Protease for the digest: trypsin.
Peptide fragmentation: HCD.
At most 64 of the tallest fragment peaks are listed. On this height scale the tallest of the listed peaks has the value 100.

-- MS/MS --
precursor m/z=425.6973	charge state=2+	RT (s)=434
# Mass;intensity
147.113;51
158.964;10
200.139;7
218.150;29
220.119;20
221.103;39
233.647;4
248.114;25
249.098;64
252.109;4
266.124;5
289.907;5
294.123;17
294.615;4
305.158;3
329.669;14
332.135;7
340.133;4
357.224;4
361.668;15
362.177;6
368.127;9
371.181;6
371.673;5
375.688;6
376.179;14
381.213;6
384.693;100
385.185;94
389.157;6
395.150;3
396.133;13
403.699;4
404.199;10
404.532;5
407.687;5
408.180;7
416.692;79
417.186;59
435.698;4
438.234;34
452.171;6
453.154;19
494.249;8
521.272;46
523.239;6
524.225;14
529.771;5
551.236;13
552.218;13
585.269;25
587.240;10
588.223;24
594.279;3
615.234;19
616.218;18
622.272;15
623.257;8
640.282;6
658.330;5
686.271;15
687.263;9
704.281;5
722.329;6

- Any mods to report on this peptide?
  Yes, it has oxidation on M3.

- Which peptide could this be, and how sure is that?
  QHM(+15.99)GYAK
Confidence: confident, 99%

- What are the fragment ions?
  - 147.113: y(1)
- 200.139: y(2)-H2O
- 218.150: y(2)
- 248.114: b(2)-H2O
- 249.098: b(2)-NH3
- 266.124: b(2)
- 329.669: y(6)-CH4SO++
- 361.668: y(6)++
- 368.127: int(M(+15.99)GY)
- 381.213: y(3)
- 395.150: b(3)-H2O
- 396.133: b(3)-NH3
- 416.692: precursor-H2O++
- 417.186: precursor-NH3++
- 438.234: y(4)
- 452.171: b(4)-H2O
- 453.154: b(4)-NH3
- 521.272: y(5)-CH4SO
- 585.269: y(5)
- 615.234: b(5)-H2O
- 616.218: b(5)-NH3
- 640.282: b(6)-CH4SO
- 658.330: y(6)-CH4SO
- 686.271: b(6)-H2O
- 704.281: b(6)
- 722.329: y(6)